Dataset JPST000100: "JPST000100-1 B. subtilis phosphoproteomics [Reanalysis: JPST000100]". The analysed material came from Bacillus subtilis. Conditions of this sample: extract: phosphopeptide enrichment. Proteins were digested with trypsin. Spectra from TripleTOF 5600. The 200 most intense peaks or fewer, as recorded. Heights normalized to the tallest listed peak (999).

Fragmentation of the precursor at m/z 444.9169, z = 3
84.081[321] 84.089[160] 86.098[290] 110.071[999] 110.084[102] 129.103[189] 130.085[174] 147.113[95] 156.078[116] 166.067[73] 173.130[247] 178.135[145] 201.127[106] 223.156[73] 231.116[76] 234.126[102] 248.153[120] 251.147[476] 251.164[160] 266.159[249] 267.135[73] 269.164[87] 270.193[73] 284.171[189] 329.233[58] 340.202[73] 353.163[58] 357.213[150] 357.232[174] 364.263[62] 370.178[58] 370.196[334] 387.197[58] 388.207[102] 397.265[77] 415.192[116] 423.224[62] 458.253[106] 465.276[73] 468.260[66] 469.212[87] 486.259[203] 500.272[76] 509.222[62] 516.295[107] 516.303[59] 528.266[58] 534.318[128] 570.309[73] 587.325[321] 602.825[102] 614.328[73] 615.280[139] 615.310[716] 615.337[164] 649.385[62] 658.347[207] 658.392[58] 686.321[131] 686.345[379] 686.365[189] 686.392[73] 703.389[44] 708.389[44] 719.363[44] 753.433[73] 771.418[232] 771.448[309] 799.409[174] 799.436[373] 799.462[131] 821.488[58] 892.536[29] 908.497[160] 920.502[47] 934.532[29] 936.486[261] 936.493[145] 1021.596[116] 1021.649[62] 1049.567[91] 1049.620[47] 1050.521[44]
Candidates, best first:
* SLREEALHLHK, 99%
Calculated monoisotopic mass: 1331.7310 Da; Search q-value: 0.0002; Observed mass: 1331.729 Da
Annotation:
  84.08 immonium K-NH3
  86.10 immonium L/I
  110.07 immonium H
  129.10 y(1)-H2O
  130.09 y(1)-NH3
  147.11 y(1)
  173.13 a(2)
  201.13 b(2)
  266.16 y(2)-H2O
  284.17 y(2)
  329.23 a(3)
  340.20 b(3)-NH3
  357.23 b(3)
  388.21 internal-HLH
  415.19 internal-REE
  468.26 b(4)-H2O
  486.26 b(4)
  516.30 b(9)-H2O^2
  516.30 y(4)-H2O
  534.32 y(4)
  615.31 b(5)
  686.35 b(6)
  799.44 b(7)
  908.50 a(8)
  936.49 b(8)
  1049.57 b(9)